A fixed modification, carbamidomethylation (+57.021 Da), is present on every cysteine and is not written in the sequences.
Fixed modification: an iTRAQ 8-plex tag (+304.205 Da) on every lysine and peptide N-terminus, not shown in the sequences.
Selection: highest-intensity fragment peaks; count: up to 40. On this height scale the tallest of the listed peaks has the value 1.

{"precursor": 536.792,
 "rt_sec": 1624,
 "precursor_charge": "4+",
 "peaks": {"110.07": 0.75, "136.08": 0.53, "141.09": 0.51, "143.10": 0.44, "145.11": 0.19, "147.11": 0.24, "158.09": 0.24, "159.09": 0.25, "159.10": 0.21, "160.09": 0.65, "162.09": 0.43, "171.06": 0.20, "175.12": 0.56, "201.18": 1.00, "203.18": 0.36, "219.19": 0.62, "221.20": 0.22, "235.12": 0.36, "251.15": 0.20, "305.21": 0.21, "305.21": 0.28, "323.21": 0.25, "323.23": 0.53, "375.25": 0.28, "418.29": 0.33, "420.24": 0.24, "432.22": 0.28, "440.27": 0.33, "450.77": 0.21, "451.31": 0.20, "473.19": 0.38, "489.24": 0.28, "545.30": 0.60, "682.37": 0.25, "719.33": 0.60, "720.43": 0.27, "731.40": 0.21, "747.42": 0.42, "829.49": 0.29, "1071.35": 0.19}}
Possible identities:
#1 RGETIFEIDPHLQER | 0.90
PTMs: only the fixed ones
Matched intensity: 22%
Backbone bonds with an ion: 4 of 14
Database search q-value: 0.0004
From protein: Suppressor of fused homolog (Sufu, Q9Z0P7)
Protein positions: 240-254
Organism: Mus musculus
Precursor neutral mass: 2143.139 Da
What each peak is:
ion	m/z
y(1)	175.12
y(3)	432.22
y(4)	545.30
y(5)	682.37
y(1)-NH3	158.09
b(4)-NH3	731.40
immonium H	110.07
intact tag	305.21

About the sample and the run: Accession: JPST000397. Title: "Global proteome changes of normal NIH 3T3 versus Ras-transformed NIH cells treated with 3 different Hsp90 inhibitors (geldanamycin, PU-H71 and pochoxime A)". The origin of the sample is Mus musculus. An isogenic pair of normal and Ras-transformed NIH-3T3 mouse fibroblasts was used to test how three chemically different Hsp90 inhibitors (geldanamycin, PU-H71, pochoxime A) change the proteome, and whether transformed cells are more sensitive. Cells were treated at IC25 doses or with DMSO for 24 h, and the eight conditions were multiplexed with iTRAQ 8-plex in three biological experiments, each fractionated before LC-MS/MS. Cell pellets after 24 h inhibitor or DMSO treatment; tryptic digestion, iTRAQ 8-plex labelling, peptide fractionation, LC-MS/MS on TripleTOF 5600, quantification with ProteinPilot. Sample details: material: cultured fibroblast cells; time: 24 h treatment; medium: DMEM with 10% fetal bovine serum; mixed in run: normal NIH-3T3 and Ras-transformed NIH-3T3 cells treated with vehicle (DMSO), geldanamycin, PU-H71 or pochoxime A. The peptides come from proteins digested with trypsin. Mass spectrometer used: TripleTOF 5600.